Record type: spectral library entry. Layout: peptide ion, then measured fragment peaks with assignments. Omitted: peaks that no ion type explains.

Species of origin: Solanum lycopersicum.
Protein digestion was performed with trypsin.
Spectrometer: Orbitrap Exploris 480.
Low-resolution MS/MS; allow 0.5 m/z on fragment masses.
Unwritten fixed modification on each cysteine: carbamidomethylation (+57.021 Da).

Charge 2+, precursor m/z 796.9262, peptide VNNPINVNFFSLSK
> 129.1	13 (y_1-H2O+)
> 197.1	29 (b_2-NH3+)
> 214.1	75 (b_2+)
> 216.1	13 (y_2-H2O+)
> 234.1	23 (y_2+)
> 311.1	30 (b_3-NH3+)
> 328.3	37 (b_3+)
> 407.2	17 (b_4-H2O+)
> 425.2	15 (b_4+)
> 434.3	39 (y_4+)
> 521.3	23 (b_5-NH3+)
> 538.2	19 (b_5+)
> 581.4	25 (y_5+)
> 633.4	35 (y_11++)
> 728.4	20 (y_6+)
> 788.2	13 (precursor-H2O++)
> 842.5	44 (y_7+)
> 843.4	16 (y_7+ iso1)
> 941.5	30 (y_8+)
> 1055.5	100 (y_9+)
> 1056.5	38 (y_9+ iso1)
> 1168.6	18 (y_10+)
> 1169.6	12 (y_10+ iso1)
> 1265.6	91 (y_11+)
> 1266.6	38 (y_11+ iso1)
How sure: 0.99

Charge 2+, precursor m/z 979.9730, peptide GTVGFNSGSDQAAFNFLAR
> 175.1	28 (y_1+)
> 240.1	20 (b_3-H2O+)
> 246.1	31 (y_2+)
> 315.2	19 (b_4+)
> 359.2	27 (y_3+)
> 506.3	32 (y_4+)
> 620.3	37 (y_5+)
> 621.1	16 (y_5+ iso1)
> 767.3	56 (y_6+)
> 838.5	75 (y_7+)
> 839.6	25 (y_7+ iso1)
> 909.5	71 (y_8+)
> 910.5	29 (y_8+ iso1)
> 1037.5	64 (y_9+)
> 1038.5	50 (y_9+ iso1)
> 1152.5	47 (y_10+)
> 1153.7	24 (y_10+ iso1)
> 1239.6	41 (y_11+)
> 1240.7	26 (y_11+ iso1)
> 1296.6	65 (y_12+)
> 1297.6	52 (y_12+ iso1)
> 1383.7	100 (y_13+)
> 1384.7	49 (y_13+ iso1)
> 1480.7	21 (y_14-NH3+)
> 1497.7	64 (y_14+)
> 1498.7	54 (y_14+ iso1)
How sure: 0.99

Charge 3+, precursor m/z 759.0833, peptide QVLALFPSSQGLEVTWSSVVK
> 129.1	30 (y_1-H2O+)
> 228.1	46 (b_2+)
> 246.2	31 (y_2+)
> 313.2	29 (a_3+)
> 412.2	36 (b_4+)
> 432.3	39 (y_4+)
> 519.3	67 (y_5+)
> 525.4	52 (b_5+)
> 654.4	38 (b_6-H2O+)
> 672.4	56 (b_6+)
> 705.4	62 (y_6+)
> 806.4	100 (y_7+)
> 807.5	44 (y_7+ iso1)
> 905.5	49 (y_8+)
> 906.5	33 (y_8+ iso1)
> 1034.6	67 (y_9+)
> 1035.5	47 (y_9+ iso1)
> 1147.5	31 (y_10+)
> 1204.6	39 (y_11+)
How sure: 0.99

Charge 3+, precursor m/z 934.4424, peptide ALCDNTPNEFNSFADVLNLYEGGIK
> 185.1	22 (b_2+)
> 374.3	84 (y_4+)
> 390.1	21 (y_7++)
> 442.2	19 (b_4-H2O+)
> 485.3	22 (y_5-H2O+)
> 503.2	29 (y_5+)
> 574.2	23 (b_5+)
> 646.4	20 (y_12++)
> 657.3	21 (b_6-H2O+)
> 658.2	42 (b_6-NH3+)
> 666.3	60 (y_6+)
> 675.3	23 (b_6+)
> 779.5	54 (y_7+)
> 893.5	100 (y_8+)
> 894.5	50 (y_8+ iso1)
> 989.5	22 (y_9-NH3+)
> 1006.6	96 (y_9+)
> 1007.5	47 (y_9+ iso1)
> 1015.4	30 (b_9+)
> 1105.6	36 (y_10+)
> 1106.5	21 (y_10+ iso1)
> 1220.7	52 (y_11+)
> 1221.7	30 (y_11+ iso1)
> 1291.7	52 (y_12+)
> 1292.6	27 (y_12+ iso1)
> 1438.7	23 (y_13+)
How sure: 0.99

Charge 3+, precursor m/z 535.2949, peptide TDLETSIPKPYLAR
> 171.2	15 (y_3-H2O++)
> 175.2	4 (y_1+)
> 189.2	15 (a_2+)
> 217.2	18 (b_2+)
> 229.2	4 (y_2-NH3+)
> 310.3	5 (y_5++)
> 312.2	2 (b_3-H2O+)
> 330.2	3 (b_3+)
> 374.3	4 (y_6++)
> 423.0	13 (y_7++)
> 431.3	3 (a_4+)
> 479.3	3 (y_8++)
> 573.5	11 (y_10++)
> 602.4	3 (y_5-NH3+)
> 619.4	39 (y_5+)
> 620.4	10 (y_5+ iso1)
> 637.9	6 (y_11++)
> 694.6	9 (y_12++)
> 747.5	5 (y_6+)
> 752.1	4 (y_13++)
> 827.5	4 (y_7-NH3+)
> 844.5	100 (y_7+)
> 845.5	35 (y_7+ iso1)
> 957.6	5 (y_8+)
> 958.6	2 (y_8+ iso1)
> 1044.6	8 (y_9+)
> 1045.6	4 (y_9+ iso1)
> 1145.7	6 (y_10+)
> 1146.6	4 (y_10+ iso1)
How sure: 0.99